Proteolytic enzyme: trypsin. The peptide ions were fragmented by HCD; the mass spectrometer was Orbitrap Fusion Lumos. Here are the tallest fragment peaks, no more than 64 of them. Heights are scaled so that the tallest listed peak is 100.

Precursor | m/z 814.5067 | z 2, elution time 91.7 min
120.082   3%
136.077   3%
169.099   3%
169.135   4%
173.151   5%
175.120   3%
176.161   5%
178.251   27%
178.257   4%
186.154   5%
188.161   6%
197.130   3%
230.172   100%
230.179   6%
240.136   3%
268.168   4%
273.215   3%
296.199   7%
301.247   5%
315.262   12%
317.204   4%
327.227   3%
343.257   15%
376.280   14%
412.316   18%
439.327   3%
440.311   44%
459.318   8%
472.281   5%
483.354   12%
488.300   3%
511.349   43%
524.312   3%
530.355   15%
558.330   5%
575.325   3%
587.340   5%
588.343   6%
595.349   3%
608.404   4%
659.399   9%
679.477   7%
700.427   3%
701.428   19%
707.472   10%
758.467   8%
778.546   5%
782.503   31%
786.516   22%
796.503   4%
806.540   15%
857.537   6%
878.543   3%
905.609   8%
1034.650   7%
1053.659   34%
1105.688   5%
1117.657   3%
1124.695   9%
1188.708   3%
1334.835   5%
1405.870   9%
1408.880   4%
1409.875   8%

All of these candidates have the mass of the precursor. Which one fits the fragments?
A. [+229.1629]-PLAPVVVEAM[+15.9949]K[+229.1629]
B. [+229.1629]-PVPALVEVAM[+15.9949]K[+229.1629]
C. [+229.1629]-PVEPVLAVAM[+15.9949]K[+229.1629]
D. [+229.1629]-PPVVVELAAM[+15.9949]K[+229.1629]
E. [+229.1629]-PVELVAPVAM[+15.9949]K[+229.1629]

[+229.1629]-PLAPVVVEAM[+15.9949]K[+229.1629], listed as A. b and y ions matched: 12 for A, 6 for B, 4 for C, 4 for D and 4 for E.

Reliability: confident
Ions assigned: 230.172 = intact tag, 268.168 = APV internal, 296.199 = PVV internal, 327.227 = b1, 376.280 = y1, 412.316 = a2, 440.311 = b2, 459.318 = y2-CH4SO, 483.354 = a3, 511.349 = b3, 524.312 = PVVVE internal, 530.355 = y3-CH4SO, 595.349 = PVVVEA internal, 608.404 = b4, 659.399 = y4-CH4SO, 679.477 = a5, 707.472 = b5, 758.467 = y5-CH4SO, 778.546 = a6, 782.503 = p-CH4SO++, 806.540 = b6, 857.537 = y6-CH4SO, 905.609 = b7, 1034.650 = b8, 1053.659 = y8-CH4SO, 1105.688 = b9, 1117.657 = y8, 1124.695 = y9-CH4SO, 1188.708 = y9